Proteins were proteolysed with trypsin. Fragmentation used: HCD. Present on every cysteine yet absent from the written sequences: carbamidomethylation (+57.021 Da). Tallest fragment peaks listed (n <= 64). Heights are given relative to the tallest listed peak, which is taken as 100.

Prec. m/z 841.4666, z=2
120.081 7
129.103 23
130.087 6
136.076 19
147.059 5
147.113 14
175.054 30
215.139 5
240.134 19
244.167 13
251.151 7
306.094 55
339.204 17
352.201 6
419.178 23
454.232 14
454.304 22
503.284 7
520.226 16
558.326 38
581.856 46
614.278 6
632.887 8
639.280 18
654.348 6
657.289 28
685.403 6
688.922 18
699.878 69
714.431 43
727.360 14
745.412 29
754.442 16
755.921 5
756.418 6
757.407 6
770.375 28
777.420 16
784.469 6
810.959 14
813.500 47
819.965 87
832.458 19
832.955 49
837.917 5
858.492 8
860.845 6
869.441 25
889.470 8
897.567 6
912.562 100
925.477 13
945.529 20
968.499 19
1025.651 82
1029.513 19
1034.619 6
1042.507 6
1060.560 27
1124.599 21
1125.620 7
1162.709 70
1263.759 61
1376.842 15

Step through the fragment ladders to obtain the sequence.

Given a precursor m/z of 841.4666 and a charge of 2+, the neutral mass equals 1680.919 Da.

y ladder from the C-terminus, baseline water + proton = 19.018:
y1 147.113: +128.095 = K
y ion 558.326: +411.213 = a gap, left open
y ion 714.431: +156.105 = R
y ion 813.500: +99.069 = V
y ion 912.562: +99.062 = V
y ion 1025.651: +113.089 = L/I
y ion 1162.709: +137.058 = H
y ion 1263.759: +101.050 = T
y ion 1376.842: +113.083 = L/I
Spacing between the final y ion and MH+: 305.08 = a gap, left open

b-ion series, N-terminus onward, starting at 1.007 (a proton):
b ion 175.054: +174.047 = perhaps S + S
b ion 306.094: +131.040 = M
b ion 419.178: +113.084 = L/I
b ion 520.226: +101.048 = T
b ion 657.289: +137.063 = H
b ion 770.375: +113.086 = L/I
b ion 869.441: +99.066 = V
b ion 968.499: +99.058 = V
b ion 1124.599: +156.100 = R

Partial sequence: [174.047]MLTHLVVR[411.213]K. L is written for L/I.

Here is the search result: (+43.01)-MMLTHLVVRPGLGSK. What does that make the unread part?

174.047 Da is (+43.01)-M, whose residues add up to 174.046.
411.213 Da is PGLGS, whose residues add up to 411.212.
The whole peptide comes to 1680.917 Da, against 1680.919 measured.

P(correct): 99%
Annotation: 129.103 [y1-H2O], 130.087 [y1-NH3], 147.059 [a1], 147.113 [y1], 175.054 [b1], 215.139 [int LT], 251.151 [int HL], 306.094 [b2], 352.201 [int LTH], 419.178 [b3], 520.226 [b4], 558.326 [y6], 581.856 [y11 2+], 639.280 [b5-H2O], 657.289 [b5], 688.922 [y13 2+], 714.431 [y7], 754.442 [y14 2+], 770.375 [b6], 813.500 [y8], 832.458 [precursor-H2O 2+], 832.955 [precursor-NH3 2+], 869.441 [b7], 912.562 [y9], 968.499 [b8], 1025.651 [y10], 1124.599 [b9], 1162.709 [y11], 1263.759 [y12], 1376.842 [y13]